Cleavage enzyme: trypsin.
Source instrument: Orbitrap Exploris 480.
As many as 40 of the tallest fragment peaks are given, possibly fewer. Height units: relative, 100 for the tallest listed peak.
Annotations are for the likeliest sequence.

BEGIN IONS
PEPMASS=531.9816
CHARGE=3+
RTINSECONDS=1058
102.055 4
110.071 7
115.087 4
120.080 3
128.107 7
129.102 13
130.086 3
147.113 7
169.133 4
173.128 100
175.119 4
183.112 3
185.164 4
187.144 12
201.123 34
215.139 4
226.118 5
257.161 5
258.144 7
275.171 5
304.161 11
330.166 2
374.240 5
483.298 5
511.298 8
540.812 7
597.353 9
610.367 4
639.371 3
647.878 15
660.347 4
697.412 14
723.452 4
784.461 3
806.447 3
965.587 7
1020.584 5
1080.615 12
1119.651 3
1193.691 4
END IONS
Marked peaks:
110.071  H immonium
129.102  y1-H2O
130.086  y1-NH3
147.113  y1
173.128  a2
183.112  b2-H2O
187.144  TL-CO internal
201.123  b2
215.139  TL internal
257.161  y2-H2O
258.144  y2-NH3
275.171  y2
330.166  TLD internal
374.240  y3
483.298  y9^2
511.298  y4
540.812  y10^2
597.353  y11^2
610.367  y5
647.878  y12^2
697.412  y13^2
723.452  y6
965.587  y9
1080.615  y10
1193.691  y11
Proposed peptide: SIVTLDGGKLVHVQK (0.99)
Modified residues: none; Intensity explained: 82%; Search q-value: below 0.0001; Neutral mass: 1592.923 Da; Residues the ladder does not order: S1-I2, G7-K9